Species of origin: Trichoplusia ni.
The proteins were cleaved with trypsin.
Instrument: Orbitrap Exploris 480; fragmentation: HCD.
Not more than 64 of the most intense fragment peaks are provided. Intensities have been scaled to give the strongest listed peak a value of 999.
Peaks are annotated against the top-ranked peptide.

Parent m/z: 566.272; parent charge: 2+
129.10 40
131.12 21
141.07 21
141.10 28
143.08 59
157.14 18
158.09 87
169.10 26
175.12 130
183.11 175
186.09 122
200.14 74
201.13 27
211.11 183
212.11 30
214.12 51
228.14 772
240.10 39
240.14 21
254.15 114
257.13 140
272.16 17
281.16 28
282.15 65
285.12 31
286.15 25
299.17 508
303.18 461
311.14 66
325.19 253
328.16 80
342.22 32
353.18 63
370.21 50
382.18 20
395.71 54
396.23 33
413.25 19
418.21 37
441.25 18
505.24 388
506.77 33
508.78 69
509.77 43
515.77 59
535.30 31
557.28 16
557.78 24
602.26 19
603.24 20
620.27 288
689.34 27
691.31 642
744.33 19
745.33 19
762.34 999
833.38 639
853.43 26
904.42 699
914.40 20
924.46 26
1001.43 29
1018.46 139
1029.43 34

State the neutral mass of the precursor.
A neutral mass of 1130.529 Da follows from (m/z − 1.00728) × 2.

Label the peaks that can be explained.
ion	m/z
y1 +R	175.12
y3 +GA	303.18
y4 +N(+0.98)	418.21
y5 +S	505.24
y6 +D	620.27
y7 +A	691.31
y8 +A	762.34
y9 +A	833.38
y10 +A	904.42
y11 +N	1018.46
b2 +LN	228.14
b3 +A	299.17
b4 +A	370.21
b5 +A	441.25
y1-17	158.09
y3-17	286.15
y6-18	602.26
y6-17	603.24
y8-18	744.33
y11-17	1001.43
b2-17	211.11
b3-18	281.16
b3-17	282.15
b4-17	353.18
a2	200.14
a4	342.22
a5	413.25
int AA	143.08
int NA	186.09
int AAA	214.12
int NAA	257.13
int NAAA	328.16

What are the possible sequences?
LNAAAADSN(+0.98)GAR
Confidence: secure

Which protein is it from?
Regulatory protein zeste (LOC113498421, A0A7E5W0Y7), residues 52 to 63.

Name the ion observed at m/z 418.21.
The m/z 418.21 peak is y4, meaning the last 4 residues (NGAR), charge 1+.